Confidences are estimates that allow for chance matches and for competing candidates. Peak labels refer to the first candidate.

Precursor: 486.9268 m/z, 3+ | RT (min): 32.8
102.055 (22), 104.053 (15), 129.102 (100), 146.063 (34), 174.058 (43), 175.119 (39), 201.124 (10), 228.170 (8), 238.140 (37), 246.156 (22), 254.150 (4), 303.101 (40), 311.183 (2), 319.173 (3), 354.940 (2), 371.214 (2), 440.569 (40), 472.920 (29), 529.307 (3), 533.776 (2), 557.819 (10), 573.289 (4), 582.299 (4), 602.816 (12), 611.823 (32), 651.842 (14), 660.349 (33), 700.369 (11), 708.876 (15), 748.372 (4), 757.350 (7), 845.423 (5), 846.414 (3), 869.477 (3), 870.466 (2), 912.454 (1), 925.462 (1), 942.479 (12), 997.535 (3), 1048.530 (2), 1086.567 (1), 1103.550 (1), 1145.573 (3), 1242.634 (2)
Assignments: 175.119 [y1], 246.156 [y2], 529.307 [y9(2+)], 557.819 [y10(2+)], 942.479 [b9], 925.462 [b9-NH3]
Rank 1: TDQGILVTNRDAR
Probability: 90%
Mods: none
Monoisotopic mass: 1457.7587 Da
Error: -0.1 ppm
Bonds covered: 5 of 12
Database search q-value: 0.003
Species: Mus musculus
Observed mass: 1457.759 Da
Order not shown by the fragments: T1-Q3, I5-N9, R10-D11

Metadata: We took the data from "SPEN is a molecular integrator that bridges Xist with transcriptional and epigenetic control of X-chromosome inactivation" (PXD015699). Source species: Mus musculus. Sample conditions: material: nuclear extract; extract: GFP-trap immunoprecipitate. Proteolysis was carried out with trypsin. Data were collected with HCD fragmentation on Q Exactive HF-X.